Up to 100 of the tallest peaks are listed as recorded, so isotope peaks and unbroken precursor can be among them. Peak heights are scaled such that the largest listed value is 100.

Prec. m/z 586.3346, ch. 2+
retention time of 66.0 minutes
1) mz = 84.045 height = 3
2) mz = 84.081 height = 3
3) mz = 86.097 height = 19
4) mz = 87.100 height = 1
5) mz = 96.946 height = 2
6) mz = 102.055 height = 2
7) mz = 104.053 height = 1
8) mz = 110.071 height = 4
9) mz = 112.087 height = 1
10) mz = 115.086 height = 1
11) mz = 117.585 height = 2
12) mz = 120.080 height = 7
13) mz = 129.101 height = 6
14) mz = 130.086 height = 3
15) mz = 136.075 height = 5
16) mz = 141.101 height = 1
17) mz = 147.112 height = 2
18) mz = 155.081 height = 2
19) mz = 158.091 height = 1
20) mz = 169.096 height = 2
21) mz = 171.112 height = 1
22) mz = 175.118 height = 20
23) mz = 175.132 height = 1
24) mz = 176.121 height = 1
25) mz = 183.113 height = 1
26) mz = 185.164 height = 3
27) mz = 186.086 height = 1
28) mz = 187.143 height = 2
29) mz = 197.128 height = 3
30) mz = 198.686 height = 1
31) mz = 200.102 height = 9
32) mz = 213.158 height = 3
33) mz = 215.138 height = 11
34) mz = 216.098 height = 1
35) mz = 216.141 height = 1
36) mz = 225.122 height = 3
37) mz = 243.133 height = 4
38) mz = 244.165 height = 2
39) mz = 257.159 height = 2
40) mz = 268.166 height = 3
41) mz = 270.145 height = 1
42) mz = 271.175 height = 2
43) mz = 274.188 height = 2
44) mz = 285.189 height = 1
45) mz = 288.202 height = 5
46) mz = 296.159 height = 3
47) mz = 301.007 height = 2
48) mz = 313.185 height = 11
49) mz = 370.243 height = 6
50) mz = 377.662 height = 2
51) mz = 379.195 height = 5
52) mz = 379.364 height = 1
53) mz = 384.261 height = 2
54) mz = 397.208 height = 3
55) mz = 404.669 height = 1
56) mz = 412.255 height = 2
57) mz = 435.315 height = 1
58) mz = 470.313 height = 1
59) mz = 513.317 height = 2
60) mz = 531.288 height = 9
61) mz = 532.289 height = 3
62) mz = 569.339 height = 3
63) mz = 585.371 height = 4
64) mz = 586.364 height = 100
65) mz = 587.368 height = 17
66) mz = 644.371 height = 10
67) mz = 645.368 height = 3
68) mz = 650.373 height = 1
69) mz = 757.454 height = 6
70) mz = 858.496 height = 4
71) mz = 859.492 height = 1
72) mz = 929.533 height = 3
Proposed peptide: ELATLLGGEIR - very strong
Mods: none
Calculated monoisotopic mass: 1170.6608 Da
Precursor error: -5.3 ppm
Cleavages seen: 7 of 10
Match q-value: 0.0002
Protein match: histidine kinase (NITMOv2_2703, A0A0K2GE31)
Position in protein: 1636-1646
Taxon: Nitrospira moscoviensis
Stretches of unproven order: E1-L2, G7-E9
Identified fragments: 84.045 = imm(E-H2O), 86.097 = imm(L/I), 87.100 = imm(L/I) 13C, 102.055 = a1, 112.087 = imm(R-NH3), 158.091 = y1-NH3, 171.112 = int. LG, 175.118 = y1, 176.121 = y1 13C, 215.138 = a2, 216.141 = a2 13C, 225.122 = b2-H2O, 243.133 = b2, 271.175 = y2-NH3, 288.202 = y2, 296.159 = b3-H2O, 397.208 = b4-H2O, 531.288 = y5, 532.289 = y5 13C, 644.371 = y6, 757.454 = y7, 858.496 = y8, 859.492 = y8 13C, 929.533 = y9

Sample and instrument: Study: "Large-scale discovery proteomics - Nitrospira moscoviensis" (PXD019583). Sample from Nitrospira moscoviensis. Conditions of this sample: run type: fraction series; strain: M-1; genome: NZ_CP011801.1; material: cells; medium: NOB mineral salts medium with nitrite; setting: membrane bioreactor, steady state; extract: soluble protein fraction, high pH reversed-phase fractionated; fraction: high pH fraction 5. The peptides come from proteins digested with trypsin. The instrument was Q Exactive.